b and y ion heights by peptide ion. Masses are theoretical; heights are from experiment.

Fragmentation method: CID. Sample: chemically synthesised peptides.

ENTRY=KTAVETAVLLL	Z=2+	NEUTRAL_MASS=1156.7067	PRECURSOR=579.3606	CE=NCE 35
Peak m/z, Int., assignment
245.1860, 9, y(2)
358.2700, 5, y(3)
400.2554, 10, b(4)
400.7292, 2, b(8)^2+
457.3384, 19, y(4)
513.8134, 100, b(10)^2+
529.2980, 4, b(5)
630.3457, 2, b(6)
701.3828, 2, b(7)
758.4658, 2, y(7)
800.4512, 13, b(8)
913.5353, 37, b(9)
1026.6194, 6, b(10)

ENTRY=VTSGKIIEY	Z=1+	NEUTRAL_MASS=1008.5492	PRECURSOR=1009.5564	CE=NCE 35
Peak m/z, Int., assignment
345.1768, 2, b(4)
473.2718, 20, b(5)
586.3559, 65, b(6)
665.3868, 4, y(5)
699.4399, 79, b(7)
722.4083, 6, y(6)
809.4404, 12, y(7)
828.4825, 100, b(8)
910.4880, 2, y(8)

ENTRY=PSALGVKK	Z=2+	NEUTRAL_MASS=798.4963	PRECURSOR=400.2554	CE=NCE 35
Peak m/z, Int., assignment
147.1128, 34, y(1)
185.0921, 53, b(2)
256.1292, 25, b(3)
275.2078, 15, y(2)
308.2130, 3, y(6)^2+
327.2027, 1, b(7)^2+
351.7291, 14, y(7)^2+
369.2133, 24, b(4)
374.2762, 8, y(3)
426.2347, 10, b(5)
431.2976, 54, y(4)
525.3031, 50, b(6)
544.3817, 43, y(5)
615.4188, 100, y(6)
653.3981, 50, b(7)
702.4509, 84, y(7)

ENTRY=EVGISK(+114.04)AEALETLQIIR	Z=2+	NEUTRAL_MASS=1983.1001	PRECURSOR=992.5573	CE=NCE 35
Peak m/z, Int., assignment
288.2030, 5, y(2)
399.2238, 3, b(4)
401.2871, 30, y(3)
486.2558, 2, b(5)
500.2589, 7, b(9)^2+
528.8242, 2, y(9)^2+
529.3456, 47, y(4)
593.3455, 1, y(10)^2+
628.8641, 2, y(11)^2+
642.4297, 29, y(5)
671.8461, 2, b(12)^2+
728.3937, 14, b(6)
743.4774, 75, y(6)
749.9330, 10, y(12)^2+
792.4174, 2, b(14)^2+
793.4490, 35, y(13)^2+
799.4308, 16, b(7)
848.9594, 5, b(15)^2+
849.9911, 11, y(14)^2+
872.5200, 100, y(7)
878.5018, 50, y(15)^2+
905.5015, 2, b(16)^2+
928.4734, 32, b(8)
985.6041, 32, y(8)
999.5106, 4, b(9)
1056.6411, 85, y(9)
1112.5946, 23, b(10)
1185.6837, 90, y(10)
1241.6372, 21, b(11)
1256.7208, 100, y(11)
1342.6849, 8, b(12)
1455.7689, 14, b(13)
1498.8588, 18, y(12)
1583.8275, 8, b(14)
1585.8907, 35, y(13)
1696.9116, 8, b(15)
1755.9963, 2, y(15)
1809.9956, 12, b(16)